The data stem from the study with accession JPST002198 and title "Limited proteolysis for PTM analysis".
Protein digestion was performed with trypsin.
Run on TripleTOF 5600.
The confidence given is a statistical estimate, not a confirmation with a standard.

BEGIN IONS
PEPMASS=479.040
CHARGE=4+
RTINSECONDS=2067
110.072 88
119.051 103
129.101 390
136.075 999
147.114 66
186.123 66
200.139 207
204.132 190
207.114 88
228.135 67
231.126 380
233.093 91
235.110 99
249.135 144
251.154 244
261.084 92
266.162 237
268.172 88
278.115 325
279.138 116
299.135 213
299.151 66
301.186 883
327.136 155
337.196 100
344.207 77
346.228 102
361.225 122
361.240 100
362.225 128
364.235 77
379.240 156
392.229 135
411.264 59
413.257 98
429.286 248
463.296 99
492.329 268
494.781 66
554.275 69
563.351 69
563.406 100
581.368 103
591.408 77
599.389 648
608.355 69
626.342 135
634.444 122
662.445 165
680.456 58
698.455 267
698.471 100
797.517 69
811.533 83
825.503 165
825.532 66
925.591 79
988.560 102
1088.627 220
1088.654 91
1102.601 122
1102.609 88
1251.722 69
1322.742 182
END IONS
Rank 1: KHLLVAYYNLVGIKPGK
P(correct): 99%
Modifications: none | Calculated mass: 1912.1298 Da | Protein: Regulator of sigma D (rsd, P0AFX5) | Measured neutral mass: 1912.131 Da | Residues the ladder does not order: K1-H2, G12-I13
Assignments: 110.072 Imm-H | 129.101 y1-H2O | 136.075 Imm-Y | 147.114 y1 | 186.123 y2-H2O | 200.139 int(NL-CO) | 204.132 y2 | 207.114 int(AY-CO) | 228.135 int(NL) | 235.110 int(AY) | 249.135 b2-NH3 | 266.162 b2 | 278.115 int(YN) | 301.186 y3 | 327.136 int(YY) | 361.240 b3-H2O | 362.225 b3-NH3 | 364.235 int(HLL) | 379.240 b3 | 413.257 b7^2 | 429.286 y4 | 463.296 y9^2 | 492.329 b4 | 494.781 b8^2 | 563.406 a5 | 591.408 b5 | 599.389 y6 | 608.355 b10^2 | 634.444 a6 | 662.445 b6 | 698.455 y7 | 811.533 y8 | 825.503 b7 | 925.591 y9 | 988.560 b8 | 1088.654 y10 | 1102.601 b9 | 1251.722 y11 | 1322.742 y12